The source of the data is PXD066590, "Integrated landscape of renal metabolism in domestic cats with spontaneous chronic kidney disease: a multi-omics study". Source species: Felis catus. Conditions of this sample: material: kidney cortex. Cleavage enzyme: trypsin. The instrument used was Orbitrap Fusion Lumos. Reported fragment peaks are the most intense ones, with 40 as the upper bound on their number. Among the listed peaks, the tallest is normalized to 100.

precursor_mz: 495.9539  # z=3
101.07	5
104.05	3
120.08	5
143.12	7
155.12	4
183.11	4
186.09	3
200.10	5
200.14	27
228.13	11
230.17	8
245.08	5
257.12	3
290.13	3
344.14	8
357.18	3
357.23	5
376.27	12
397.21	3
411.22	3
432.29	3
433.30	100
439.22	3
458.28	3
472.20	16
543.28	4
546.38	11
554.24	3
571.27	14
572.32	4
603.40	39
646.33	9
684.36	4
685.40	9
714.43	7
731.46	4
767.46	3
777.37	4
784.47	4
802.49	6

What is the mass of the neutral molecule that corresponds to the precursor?
Applying (m/z − 1.00728) × 3 yields 1484.840 Da.

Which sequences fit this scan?
NIEDVIAQGIGK[TMT6plex]
Est. probability: 99%
Other contenders: n/a

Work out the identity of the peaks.
433.30 = y2, 603.40 = y4, 200.14 = a2, 472.20 = b4, 571.27 = b5, 376.27 = y1, 546.38 = y3, 228.13 = b2, 344.14 = int. EDV, 230.17 = tag ion, 714.43 = y5-NH3, 802.49 = y6, 245.08 = int. ED, 200.10 = int. AQ, 101.07 = immonium Q, 731.46 = y5, 543.28 = a5, 684.36 = b6, 554.24 = b5-NH3, 186.09 = int. QG, 257.12 = int. AQG, 357.18 = b3

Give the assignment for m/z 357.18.
m/z 357.18 is identified as b3, representing the first 3 residues (NIE), charge 1+.

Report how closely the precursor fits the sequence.
By calculation the m/z is 495.9540, which means an error of -0.2 ppm.

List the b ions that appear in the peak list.
b2, b3, b4, b5 and b6.

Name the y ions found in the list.
y1, y2, y3, y4, y5 and y6.